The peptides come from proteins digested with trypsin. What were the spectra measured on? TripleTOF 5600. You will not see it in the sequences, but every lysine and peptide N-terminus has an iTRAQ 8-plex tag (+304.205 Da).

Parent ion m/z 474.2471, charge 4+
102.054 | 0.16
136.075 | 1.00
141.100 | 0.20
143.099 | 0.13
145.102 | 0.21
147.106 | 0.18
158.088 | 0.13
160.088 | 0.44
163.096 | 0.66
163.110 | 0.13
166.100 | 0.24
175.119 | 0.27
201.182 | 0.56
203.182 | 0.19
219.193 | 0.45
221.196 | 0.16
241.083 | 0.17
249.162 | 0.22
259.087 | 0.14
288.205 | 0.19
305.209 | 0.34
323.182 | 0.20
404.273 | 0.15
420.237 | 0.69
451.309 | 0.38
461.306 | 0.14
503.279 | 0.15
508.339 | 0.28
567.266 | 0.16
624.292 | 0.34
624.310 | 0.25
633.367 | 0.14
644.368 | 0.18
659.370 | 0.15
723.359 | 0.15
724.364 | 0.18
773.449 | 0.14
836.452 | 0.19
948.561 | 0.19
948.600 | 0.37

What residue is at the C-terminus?
K = lysine.

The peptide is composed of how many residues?
11 residues long.

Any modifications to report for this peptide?
Yes. Reportable: oxidation on M2.

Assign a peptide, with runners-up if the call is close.
DM(ox)GVIYEEEGK
Match probability: 99%

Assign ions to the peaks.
{"102.05": "immonium E", "136.08": "immonium Y", "305.21": "cleaved tag", "420.24": "b1", "451.31": "y1", "508.34": "y2", "567.27": "b2", "624.29": "b3", "723.36": "b4", "836.45": "b5"}

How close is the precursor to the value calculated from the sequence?
Error -3.1 ppm vs. calculated m/z 474.2486.

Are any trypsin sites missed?
No site was missed.

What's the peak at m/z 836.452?
Identity of m/z 836.452: b5 - the first 5 residues (DMGVI), charge 1+.